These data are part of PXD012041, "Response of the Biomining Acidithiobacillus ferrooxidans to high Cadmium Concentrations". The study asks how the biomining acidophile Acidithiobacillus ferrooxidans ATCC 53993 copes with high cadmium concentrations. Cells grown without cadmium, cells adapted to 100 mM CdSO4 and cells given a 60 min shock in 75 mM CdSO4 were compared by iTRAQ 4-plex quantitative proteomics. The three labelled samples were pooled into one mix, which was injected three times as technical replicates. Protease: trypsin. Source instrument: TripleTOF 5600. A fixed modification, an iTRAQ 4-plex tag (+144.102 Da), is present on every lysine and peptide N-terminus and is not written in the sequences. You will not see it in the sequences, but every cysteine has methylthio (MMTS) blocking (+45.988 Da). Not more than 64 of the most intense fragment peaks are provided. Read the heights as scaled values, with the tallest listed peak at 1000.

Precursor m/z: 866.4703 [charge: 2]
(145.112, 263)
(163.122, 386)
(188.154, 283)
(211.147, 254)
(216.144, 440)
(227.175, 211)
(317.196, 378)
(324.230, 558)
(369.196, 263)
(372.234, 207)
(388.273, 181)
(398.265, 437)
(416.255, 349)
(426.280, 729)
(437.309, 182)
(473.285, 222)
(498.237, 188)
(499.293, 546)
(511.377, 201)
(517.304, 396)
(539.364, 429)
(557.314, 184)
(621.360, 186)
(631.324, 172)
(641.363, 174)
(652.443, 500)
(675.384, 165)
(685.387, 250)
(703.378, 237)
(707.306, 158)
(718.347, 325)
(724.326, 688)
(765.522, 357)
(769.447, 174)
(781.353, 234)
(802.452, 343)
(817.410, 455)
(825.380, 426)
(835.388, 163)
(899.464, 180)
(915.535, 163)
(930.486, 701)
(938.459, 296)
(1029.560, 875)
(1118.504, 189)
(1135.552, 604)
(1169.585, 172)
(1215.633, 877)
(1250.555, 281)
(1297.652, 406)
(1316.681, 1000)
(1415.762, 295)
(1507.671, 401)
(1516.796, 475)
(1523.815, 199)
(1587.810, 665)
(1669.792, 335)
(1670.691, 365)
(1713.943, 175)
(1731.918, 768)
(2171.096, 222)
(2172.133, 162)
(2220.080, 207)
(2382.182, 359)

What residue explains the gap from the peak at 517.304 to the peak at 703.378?
The spacing comes out at 186.074. That corresponds to tryptophan (W), residue mass 186.079.

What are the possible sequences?
* ATVTWVLVSNAAEAR - 0.99

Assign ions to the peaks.
216.144 b1 | 317.196 b2 | 416.255 b3 | 499.293 b4-H2O | 517.304 b4 | 675.384 a5 | 703.378 b5 | 718.347 y7 | 802.452 b6 | 817.410 y8 | 915.535 b7 | 930.486 y9 | 1029.560 y10 | 1215.633 y11 | 1316.681 y12 | 1415.762 y13 | 1516.796 y14

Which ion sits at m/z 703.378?
That's b5 at m/z 703.378, in other words the first 5 residues (ATVTW), charge 1+.

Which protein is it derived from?
Host attachment protein (DN052_05630, A0A2W1KT47), residues 2 to 16.